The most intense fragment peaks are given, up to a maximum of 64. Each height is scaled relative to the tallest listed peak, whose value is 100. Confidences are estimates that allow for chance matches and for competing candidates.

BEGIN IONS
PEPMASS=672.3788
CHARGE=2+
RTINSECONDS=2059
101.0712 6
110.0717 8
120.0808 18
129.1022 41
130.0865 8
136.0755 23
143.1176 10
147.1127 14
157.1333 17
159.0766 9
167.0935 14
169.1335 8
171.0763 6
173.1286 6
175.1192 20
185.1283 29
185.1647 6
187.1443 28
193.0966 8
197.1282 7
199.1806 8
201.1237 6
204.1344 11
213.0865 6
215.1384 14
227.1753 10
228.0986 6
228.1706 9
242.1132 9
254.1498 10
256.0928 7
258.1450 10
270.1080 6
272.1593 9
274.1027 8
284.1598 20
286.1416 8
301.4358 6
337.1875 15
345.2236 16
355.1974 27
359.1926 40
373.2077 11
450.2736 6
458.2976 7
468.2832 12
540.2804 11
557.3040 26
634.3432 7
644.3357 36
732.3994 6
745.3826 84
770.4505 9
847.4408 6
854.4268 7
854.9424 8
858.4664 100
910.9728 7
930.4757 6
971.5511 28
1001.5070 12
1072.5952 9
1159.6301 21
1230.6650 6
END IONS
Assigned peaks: y1 +R at 175.12, y4 +PD[Carbamidomethyl]L at 557.30, y5 +S at 644.34, y6 +T at 745.38, y7 +L at 858.47, y8 +I at 971.55, y9 +T at 1072.60, y10 +S at 1159.63, y11 +A at 1230.67, b2 +IA at 185.13, b3 +S at 272.16, b4 +T at 373.21, y4-NH3 at 540.28, b3-H2O at 254.15, b4-H2O at 355.20, b5-H2O at 468.28, a2 at 157.13, AS internal at 159.08, TI-CO internal at 187.14, TI-H2O internal at 197.13, IL-CO internal at 199.18, TI internal at 215.14, IL internal at 227.18, PD[Carbamidomethyl]-CO internal at 242.11, D[Carbamidomethyl]L-CO internal at 258.15, PD[Carbamidomethyl] internal at 270.11, D[Carbamidomethyl]L internal at 286.14
Sequence: IASTILTSPD[Carbamidomethyl]LR, long shot
Precursor neutral mass: 1342.743 Da

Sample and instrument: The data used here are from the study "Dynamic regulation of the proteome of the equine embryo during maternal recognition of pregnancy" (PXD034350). Origin (species): Equus caballus. Cleaved with trypsin. Instrument: Q Exactive HF, HCD.